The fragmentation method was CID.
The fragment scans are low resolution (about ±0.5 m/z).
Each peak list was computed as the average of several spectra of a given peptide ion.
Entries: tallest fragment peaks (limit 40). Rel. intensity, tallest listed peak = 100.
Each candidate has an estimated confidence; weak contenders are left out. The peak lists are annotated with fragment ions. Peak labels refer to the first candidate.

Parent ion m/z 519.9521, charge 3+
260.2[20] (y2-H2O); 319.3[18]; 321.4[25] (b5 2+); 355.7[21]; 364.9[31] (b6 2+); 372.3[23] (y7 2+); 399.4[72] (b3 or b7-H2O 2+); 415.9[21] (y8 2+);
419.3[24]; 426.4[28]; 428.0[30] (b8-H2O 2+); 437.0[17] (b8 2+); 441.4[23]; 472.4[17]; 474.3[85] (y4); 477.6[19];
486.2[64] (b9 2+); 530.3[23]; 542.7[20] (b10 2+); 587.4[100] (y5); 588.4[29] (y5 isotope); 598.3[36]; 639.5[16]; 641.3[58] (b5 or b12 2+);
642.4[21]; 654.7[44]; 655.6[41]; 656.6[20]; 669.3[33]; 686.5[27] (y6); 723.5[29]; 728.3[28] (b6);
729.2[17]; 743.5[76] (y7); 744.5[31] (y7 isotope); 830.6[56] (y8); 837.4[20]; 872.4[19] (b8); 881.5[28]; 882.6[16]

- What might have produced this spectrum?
  1. RIENQSSGVIPVMK 99%

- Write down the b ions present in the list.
  b5, b6, b8, b9 and b10.